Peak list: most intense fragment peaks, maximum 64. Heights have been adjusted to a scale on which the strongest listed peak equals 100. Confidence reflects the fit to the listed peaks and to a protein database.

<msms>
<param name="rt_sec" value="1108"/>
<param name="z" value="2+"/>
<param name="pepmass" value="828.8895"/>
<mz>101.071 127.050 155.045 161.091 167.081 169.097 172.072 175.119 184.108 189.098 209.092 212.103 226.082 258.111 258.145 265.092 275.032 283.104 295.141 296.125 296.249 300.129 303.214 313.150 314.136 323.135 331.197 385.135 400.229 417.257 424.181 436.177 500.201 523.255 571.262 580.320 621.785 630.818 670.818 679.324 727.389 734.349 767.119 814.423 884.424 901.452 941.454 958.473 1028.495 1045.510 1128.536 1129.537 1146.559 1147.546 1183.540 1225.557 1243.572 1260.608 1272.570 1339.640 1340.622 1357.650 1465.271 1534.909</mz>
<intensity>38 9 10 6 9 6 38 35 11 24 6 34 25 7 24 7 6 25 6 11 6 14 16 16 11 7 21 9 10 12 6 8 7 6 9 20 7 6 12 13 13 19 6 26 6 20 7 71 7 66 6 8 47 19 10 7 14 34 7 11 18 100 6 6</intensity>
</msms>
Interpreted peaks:
1357.650,y12
958.473,y8
1045.510,y9
1146.559,y10
101.071,imm(Q)
172.072,b2
175.119,y1
212.103,internal-PN
1260.608,y11
814.423,y6
283.104,b3-NH3
901.452,y7
580.320,y4
734.349,y13-H2O++
1340.622,y12-NH3
303.214,y2
313.150,internal-PNT
300.129,b3
1243.572,y11-NH3
727.389,y5
679.324,y12++
417.257,y3
670.818,y12-NH3++
184.108,internal-PN-CO
1339.640,y12-H2O
400.229,y3-NH3
155.045,b2-NH3
1129.537,y10-NH3
941.454,y8-NH3
1128.536,y10-H2O
295.141,internal-PNT-H2O
884.424,y7-NH3
523.255,y9++
First choice: GNQPNTSGSSFYNKR (prob. 0.99)
Calculated monoisotopic mass: 1655.7652 Da
Error: -0.5 ppm
Explained intensity: 72%
Observed mass: 1655.764 Da
Order taken from the database: G1-N2

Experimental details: Fragmentation mode: HCD. The peptides are synthetic standards.